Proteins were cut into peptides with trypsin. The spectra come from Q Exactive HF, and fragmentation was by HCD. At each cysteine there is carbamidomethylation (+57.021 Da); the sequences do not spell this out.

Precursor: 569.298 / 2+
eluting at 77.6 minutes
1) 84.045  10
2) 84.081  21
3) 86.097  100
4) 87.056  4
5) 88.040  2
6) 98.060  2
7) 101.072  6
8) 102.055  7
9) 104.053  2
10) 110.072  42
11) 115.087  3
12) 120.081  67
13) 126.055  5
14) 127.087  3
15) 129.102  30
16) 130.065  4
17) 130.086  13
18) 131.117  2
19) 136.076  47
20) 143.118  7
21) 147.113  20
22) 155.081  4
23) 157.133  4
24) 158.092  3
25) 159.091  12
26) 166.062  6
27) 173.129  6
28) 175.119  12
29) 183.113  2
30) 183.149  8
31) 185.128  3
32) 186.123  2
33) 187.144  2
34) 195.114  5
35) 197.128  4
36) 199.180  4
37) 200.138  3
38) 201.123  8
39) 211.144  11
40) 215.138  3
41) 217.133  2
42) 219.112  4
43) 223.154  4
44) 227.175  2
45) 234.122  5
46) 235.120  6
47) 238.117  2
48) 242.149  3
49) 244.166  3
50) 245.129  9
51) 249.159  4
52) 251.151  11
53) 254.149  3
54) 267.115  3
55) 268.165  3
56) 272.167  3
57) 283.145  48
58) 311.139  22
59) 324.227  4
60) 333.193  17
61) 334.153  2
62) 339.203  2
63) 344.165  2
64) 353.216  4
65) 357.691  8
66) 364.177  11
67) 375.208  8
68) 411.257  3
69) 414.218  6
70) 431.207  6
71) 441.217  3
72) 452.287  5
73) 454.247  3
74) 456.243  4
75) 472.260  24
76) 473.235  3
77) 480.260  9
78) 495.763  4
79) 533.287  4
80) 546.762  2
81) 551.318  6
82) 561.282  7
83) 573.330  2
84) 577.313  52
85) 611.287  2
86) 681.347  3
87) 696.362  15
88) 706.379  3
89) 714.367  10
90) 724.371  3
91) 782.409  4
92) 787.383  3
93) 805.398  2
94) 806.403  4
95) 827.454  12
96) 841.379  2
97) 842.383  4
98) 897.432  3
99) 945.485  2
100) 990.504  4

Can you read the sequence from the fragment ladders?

Taking the precursor at m/z 569.298 with its charge of 2+, we get a neutral mass of 1136.581 Da.

y series, read from the C-terminus, beginning at water plus a proton (19.018):
y1 147.113: +128.095 = K
y2 333.193: +186.080 = W
y3 480.260: +147.067 = F
y4 577.313: +97.053 = P
y5 714.367: +137.054 = H
y6 827.454: +113.087 = L/I
Interval from the last y ion to the full peptide (MH+): 310.13 = tentatively F + Y, order unknown

b series (read from the N-terminus; start 1.007, a proton):
b2 311.139: +310.132 = tentatively F + Y, order unknown
b4 561.282: +250.143 = tentatively H + L/I, order unknown
b6 805.398: +244.116 = tentatively F + P, or L/I + M, order unknown
What remains between the final b ion and the whole peptide (MH+, less water)? 314.18 = tentatively K + W, order unknown

Putting the steps together: <310.132>LHPFWK. This is not a full sequence. Each L may be isoleucine.

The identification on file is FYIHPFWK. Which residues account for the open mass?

FY weighs 310.132, for the gap of 310.132.
Its calculated mass is 1136.581 Da, and the precursor gives 1136.581.

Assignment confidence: very high
Fragment ions:
y1 147.113
y2 333.193
y3 480.260
y4 577.313
y5 714.367
y5++ 357.691
y6 827.454
y7++ 495.763
b2 311.139
b4 561.282
b6 805.398
y1-H2O 129.102
y1-NH3 130.086
b6-H2O 787.383
a2 283.145
a4 533.287
int. PF-CO 217.133
int. IH-CO 223.154
int. HP 235.120
int. PF 245.129
int. IH 251.151
int. FW 334.153
int. PFW 431.207
imm K-NH3 84.081
imm L/I 86.097
imm H 110.072
imm F 120.081
imm Y 136.076
imm W 159.091